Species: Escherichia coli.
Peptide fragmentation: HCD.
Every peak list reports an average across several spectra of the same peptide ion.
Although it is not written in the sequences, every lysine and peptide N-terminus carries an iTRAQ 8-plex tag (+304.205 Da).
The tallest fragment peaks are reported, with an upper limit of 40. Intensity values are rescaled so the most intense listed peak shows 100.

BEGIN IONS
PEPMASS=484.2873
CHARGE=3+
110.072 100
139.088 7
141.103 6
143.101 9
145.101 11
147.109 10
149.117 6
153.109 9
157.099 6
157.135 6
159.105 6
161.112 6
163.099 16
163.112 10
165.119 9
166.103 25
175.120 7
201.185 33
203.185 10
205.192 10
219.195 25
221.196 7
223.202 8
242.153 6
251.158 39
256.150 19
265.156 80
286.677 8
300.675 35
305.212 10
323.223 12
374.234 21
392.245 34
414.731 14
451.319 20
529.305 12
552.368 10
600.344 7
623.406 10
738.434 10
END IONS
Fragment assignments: 451.319 is y1, 552.368 is y2, 623.406 is y3, 738.434 is y4, 392.245 is b1, 529.305 is b2, 265.156 is b2^2, 600.344 is b3, 300.675 is b3^2, 414.731 is b5^2, 256.150 is b2-18^2, 110.072 is immonium H, 305.212 is intact tag
Suggested sequence: SHALN[+0.9840]ATK
Confidence: very strong
Modified residues: deamidation on N5
Molecular formula: C49[13C]14H107N17[15N]2O19
Protein's organism: Escherichia coli
Stretches of unproven order: none